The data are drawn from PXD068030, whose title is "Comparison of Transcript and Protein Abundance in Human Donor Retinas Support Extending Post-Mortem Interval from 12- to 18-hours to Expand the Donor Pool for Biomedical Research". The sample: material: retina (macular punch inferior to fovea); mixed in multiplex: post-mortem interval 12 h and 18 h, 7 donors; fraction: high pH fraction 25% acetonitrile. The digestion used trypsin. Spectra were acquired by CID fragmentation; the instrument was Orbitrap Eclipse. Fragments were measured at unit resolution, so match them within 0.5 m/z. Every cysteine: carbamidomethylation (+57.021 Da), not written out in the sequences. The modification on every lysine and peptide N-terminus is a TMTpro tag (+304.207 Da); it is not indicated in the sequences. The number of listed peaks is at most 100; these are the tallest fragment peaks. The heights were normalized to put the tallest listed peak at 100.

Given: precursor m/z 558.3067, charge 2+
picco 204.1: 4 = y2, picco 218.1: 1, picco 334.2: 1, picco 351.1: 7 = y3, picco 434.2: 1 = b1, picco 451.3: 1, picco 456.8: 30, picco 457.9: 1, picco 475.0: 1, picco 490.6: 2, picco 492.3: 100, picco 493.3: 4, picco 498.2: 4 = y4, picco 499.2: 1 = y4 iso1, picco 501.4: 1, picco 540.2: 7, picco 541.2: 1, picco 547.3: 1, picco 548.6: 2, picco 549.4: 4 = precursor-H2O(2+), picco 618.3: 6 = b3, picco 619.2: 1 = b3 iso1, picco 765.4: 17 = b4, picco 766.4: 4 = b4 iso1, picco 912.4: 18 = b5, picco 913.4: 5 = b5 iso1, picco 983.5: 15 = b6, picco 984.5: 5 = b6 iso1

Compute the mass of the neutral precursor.
It comes to 1114.599 Da, via (m/z − 1.00728) × 2.

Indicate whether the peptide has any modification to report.
No reportable modification.

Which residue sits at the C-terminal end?
Residue: asparagine (N).

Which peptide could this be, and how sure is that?
ELAFFAN
Estimated confidence: high, 99%
Alternative assignments: -

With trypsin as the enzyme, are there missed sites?
Zero missed sites.

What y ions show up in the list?
y2, y3 and y4.

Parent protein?
Isocitrate dehydrogenase [NADP] cytoplasmic (IDH1, O75874), residues 351 to 357.